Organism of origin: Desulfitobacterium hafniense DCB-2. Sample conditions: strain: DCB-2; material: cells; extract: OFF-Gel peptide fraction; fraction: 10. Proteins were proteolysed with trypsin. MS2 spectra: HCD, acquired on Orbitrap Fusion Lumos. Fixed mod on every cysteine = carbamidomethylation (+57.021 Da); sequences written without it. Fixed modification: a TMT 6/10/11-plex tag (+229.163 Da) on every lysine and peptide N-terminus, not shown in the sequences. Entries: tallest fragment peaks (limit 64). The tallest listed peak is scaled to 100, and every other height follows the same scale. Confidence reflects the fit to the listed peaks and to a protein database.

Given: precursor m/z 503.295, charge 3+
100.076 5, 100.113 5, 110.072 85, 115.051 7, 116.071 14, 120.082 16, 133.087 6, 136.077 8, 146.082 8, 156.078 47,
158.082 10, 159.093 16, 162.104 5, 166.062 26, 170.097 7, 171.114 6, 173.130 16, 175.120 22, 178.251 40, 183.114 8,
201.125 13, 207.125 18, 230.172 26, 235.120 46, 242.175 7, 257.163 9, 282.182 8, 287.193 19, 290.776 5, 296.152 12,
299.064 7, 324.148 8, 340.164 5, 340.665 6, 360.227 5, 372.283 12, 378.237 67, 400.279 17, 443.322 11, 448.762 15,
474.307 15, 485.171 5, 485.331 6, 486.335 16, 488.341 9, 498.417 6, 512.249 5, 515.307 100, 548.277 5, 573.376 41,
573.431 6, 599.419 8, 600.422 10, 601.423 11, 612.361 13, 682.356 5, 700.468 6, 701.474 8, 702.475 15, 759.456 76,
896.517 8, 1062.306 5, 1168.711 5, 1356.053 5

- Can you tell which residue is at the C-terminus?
  Arginine, R.

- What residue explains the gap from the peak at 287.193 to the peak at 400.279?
  Delta = 113.086; match: leucine or isoleucine (L/I) (residue mass 113.084).

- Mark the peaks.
  175.120 y1 | 474.307 y4 | 573.376 y5 | 759.456 y6 | 896.517 y7 | 448.762 y7^2 | 287.193 b1 | 400.279 b2 | 515.307 b3 | 612.361 b4 | 257.163 y2-17 | 372.283 a2 | 173.130 internal VT-28 | 183.114 internal VT-18 | 201.125 internal VT | 207.125 internal PH-28 | 235.120 internal PH | 296.152 internal HW-28 | 324.148 internal HW | 110.072 imm. H | 159.093 imm. W | 230.172 intact tag

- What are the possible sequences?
  * GIDPHWVTVVR | 0.99

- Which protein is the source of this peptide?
  EamA domain-containing protein (Dhaf_2596, B8FVB4), residues 49 to 59.

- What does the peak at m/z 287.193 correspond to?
  For m/z 287.193, the assignment is b1: the first residue (G), charge 1+.